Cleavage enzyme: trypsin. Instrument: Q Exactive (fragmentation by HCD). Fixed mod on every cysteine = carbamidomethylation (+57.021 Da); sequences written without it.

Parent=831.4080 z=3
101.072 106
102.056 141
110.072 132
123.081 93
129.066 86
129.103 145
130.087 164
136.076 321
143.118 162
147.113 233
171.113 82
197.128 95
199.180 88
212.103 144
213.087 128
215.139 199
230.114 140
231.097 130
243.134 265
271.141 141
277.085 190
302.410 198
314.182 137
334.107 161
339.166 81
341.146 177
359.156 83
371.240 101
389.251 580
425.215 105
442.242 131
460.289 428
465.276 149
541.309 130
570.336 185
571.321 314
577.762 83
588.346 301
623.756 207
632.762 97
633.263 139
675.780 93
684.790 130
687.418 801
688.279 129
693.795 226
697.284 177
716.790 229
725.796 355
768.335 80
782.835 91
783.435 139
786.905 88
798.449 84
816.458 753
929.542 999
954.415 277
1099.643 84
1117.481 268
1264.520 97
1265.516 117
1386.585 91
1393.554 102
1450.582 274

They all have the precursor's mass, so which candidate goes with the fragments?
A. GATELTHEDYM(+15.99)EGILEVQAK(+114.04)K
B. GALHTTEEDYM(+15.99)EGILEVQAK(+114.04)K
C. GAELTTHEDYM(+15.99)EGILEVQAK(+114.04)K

Final answer: A, GATELTHEDYM(+15.99)EGILEVQAK(+114.04)K. b and y ions with a match: 20 for A, 18 for B and 18 for C.

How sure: almost certain, 99%
Peak assignments:
a2: 101.072
imm. E: 102.056
imm. H: 110.072
b2: 129.066
y1-H2O: 129.103
y1-NH3: 130.087
imm. Y: 136.076
int GI-CO: 143.118
y1: 147.113
int GI: 171.113
int LT-H2O: 197.128
b3-H2O: 212.103
int TE-H2O: 213.087
int LT: 215.139
b3: 230.114
int TE: 231.097
int EL: 243.134
int M(+15.99)E: 277.085
int AK(+114.04): 314.182
int M(+15.99)EG: 334.107
b4-H2O: 341.146
b4: 359.156
y2-H2O: 371.240
y2: 389.251
int QAK(+114.04): 442.242
y3: 460.289
y7^2: 465.276
int VQAK(+114.04): 541.309
y4-H2O: 570.336
y4-NH3: 571.321
y4: 588.346
b11-H2O^2: 623.756
b11^2: 632.762
b11^2 iso1: 633.263
y5: 687.418
b12-H2O^2: 688.279
b12^2: 697.284
b13-H2O^2: 716.790
b13^2: 725.796
y6-H2O: 798.449
y6: 816.458
y7: 929.542
b9: 954.415
y9: 1099.643
b10: 1117.481
b11: 1264.520
b11 iso1: 1265.516
b13-CH4SO: 1386.585
b12: 1393.554
b13: 1450.582